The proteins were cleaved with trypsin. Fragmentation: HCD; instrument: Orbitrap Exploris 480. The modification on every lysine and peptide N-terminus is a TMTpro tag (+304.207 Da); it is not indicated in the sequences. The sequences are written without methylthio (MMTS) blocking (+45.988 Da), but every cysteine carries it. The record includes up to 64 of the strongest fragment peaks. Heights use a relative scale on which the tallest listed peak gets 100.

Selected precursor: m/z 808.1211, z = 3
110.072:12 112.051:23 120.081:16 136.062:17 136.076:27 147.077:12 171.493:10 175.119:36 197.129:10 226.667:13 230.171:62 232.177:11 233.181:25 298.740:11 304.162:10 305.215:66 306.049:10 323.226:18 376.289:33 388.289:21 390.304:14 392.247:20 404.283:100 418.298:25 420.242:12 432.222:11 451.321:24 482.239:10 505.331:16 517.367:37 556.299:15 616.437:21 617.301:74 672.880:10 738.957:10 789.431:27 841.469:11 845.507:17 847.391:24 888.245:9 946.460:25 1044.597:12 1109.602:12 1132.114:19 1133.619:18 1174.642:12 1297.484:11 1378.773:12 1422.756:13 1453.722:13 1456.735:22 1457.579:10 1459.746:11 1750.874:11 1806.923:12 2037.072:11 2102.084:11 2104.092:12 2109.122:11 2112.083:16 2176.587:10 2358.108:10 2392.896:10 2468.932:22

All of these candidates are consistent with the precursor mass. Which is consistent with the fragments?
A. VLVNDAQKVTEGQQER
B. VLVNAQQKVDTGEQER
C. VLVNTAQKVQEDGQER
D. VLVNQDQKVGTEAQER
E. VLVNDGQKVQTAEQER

VLVNDAQKVTEGQQER, labeled A. The number of matched b and y ions is 15 for A, 7 for B, 7 for C, 8 for D and 9 for E.

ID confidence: 99%
Fragment assignments: y1 +R at 175.12, y2 +E at 304.16, y3 +Q at 432.22, y5 +GQ at 617.30, y7 +TE at 847.39, y8 +V at 946.46, y9 +K at 1378.77, y11(2+) +AQ at 789.43, y13 +ND at 1806.92, b1 +V at 404.28, b2 +L at 517.37, b3 +V at 616.44, b5 +ND at 845.51, b7 +AQ at 1044.60, b8(2+) +K at 738.96, a1 at 376.29, whole tag at 305.22